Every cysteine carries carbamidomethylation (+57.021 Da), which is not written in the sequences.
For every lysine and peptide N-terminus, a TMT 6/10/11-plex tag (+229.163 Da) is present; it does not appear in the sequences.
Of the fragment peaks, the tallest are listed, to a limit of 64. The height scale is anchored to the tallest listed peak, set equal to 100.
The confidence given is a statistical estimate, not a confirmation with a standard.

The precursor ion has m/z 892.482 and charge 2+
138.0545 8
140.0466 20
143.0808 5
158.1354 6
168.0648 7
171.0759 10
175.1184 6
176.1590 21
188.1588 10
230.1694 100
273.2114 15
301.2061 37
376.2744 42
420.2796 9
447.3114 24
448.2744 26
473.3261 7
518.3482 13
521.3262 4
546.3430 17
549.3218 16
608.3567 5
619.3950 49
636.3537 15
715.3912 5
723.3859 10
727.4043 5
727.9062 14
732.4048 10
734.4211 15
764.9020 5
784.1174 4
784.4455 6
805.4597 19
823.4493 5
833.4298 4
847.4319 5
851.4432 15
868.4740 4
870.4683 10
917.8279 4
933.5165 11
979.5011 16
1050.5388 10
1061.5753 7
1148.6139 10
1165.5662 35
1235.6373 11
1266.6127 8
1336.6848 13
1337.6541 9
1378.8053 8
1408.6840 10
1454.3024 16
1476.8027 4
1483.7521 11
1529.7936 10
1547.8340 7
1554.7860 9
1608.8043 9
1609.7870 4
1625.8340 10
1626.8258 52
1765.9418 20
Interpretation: AFTSSQQADTAAK (near certain, 99%)
Modifications: only the fixed ones
Calculated monoisotopic mass: 1782.9518 Da
Share of listed intensity explained: 63%
Organism: Nematostella vectensis
Peptide ends: one end was not made by the enzyme
Stretches of unproven order: none
Annotated peaks:
138.0545 8 n/a
140.0466 20 n/a
143.0808 5 internal AA
158.1354 6 n/a
168.0648 7 n/a
171.0759 10 n/a
175.1184 6 n/a
176.1590 21 n/a
188.1588 10 n/a
230.1694 100 tag ion
273.2114 15 a1
301.2061 37 b1
376.2744 42 y1
420.2796 9 a2
447.3114 24 y2
448.2744 26 b2
473.3261 7 n/a
518.3482 13 y3
521.3262 4 a3
546.3430 17 n/a
549.3218 16 b3
608.3567 5 a4
619.3950 49 y4
636.3537 15 b4
715.3912 5 n/a
723.3859 10 b5
727.4043 5 n/a
727.9062 14 n/a
732.4048 10 n/a
734.4211 15 y5
764.9020 5 n/a
784.1174 4 n/a
784.4455 6 n/a
805.4597 19 y6
823.4493 5 a6
833.4298 4 b6-H2O
847.4319 5 n/a
851.4432 15 b6
868.4740 4 n/a
870.4683 10 n/a
917.8279 4 n/a
933.5165 11 y7
979.5011 16 b7
1050.5388 10 b8
1061.5753 7 y8
1148.6139 10 y9
1165.5662 35 b9
1235.6373 11 y10
1266.6127 8 b10
1336.6848 13 y11
1337.6541 9 b11
1378.8053 8 n/a
1408.6840 10 b12
1454.3024 16 n/a
1476.8027 4 n/a
1483.7521 11 y12
1529.7936 10 n/a
1547.8340 7 n/a
1554.7860 9 n/a
1608.8043 9 n/a
1609.7870 4 n/a
1625.8340 10 n/a
1626.8258 52 n/a
1765.9418 20 n/a

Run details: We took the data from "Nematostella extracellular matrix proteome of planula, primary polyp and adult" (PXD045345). The analysed material came from Nematostella vectensis. Sample details: material: decellularized mesoglea (extracellular matrix). enzyme=trypsin. Instrument = Q Exactive.